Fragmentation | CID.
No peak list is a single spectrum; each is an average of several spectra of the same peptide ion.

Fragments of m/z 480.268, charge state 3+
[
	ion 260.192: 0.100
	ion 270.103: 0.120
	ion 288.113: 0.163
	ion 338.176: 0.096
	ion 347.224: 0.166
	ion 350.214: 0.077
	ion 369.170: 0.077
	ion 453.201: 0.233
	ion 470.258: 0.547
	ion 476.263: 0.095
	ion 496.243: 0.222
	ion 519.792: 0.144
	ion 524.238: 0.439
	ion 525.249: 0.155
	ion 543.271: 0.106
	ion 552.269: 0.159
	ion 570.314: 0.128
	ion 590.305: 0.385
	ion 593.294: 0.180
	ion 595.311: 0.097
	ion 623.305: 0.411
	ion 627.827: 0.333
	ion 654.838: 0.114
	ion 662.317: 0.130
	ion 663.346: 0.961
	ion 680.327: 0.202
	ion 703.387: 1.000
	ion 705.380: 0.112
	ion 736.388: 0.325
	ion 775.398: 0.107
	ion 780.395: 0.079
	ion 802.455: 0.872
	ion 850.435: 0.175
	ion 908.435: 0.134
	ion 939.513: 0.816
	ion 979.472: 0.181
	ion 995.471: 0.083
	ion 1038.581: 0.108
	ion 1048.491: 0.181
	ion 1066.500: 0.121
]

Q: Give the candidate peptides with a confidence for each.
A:
1. IADTVHVLNESIK: 99%

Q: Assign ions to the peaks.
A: 260.19 y(2), 347.22 y(3), 476.26 y(4), 590.31 y(5), 703.39 y(6), 802.46 y(7), 939.51 y(8), 470.26 y(8) 2+, 1038.58 y(9), 519.79 y(9) 2+, 570.31 y(10) 2+, 627.83 y(11) 2+, 663.35 y(12) 2+, 736.39 b(7), 654.84 y(12)-NH3 2+, 270.10 internal ADT-H2O, 288.11 internal ADT, 338.18 internal TVH, 350.21 internal HVL, 453.20 internal DTVH

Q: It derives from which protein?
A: Adenylosuccinate synthetase, chloroplastic (PURA, O24578), residues 260 to 272.

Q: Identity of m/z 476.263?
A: The peak at m/z 476.263 belongs to y(4), i.e. the last 4 residues (ESIK), charge 1+.

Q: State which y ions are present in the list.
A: y2, y3, y4, y5, y6, y7, y8, y9, y10, y11 and y12.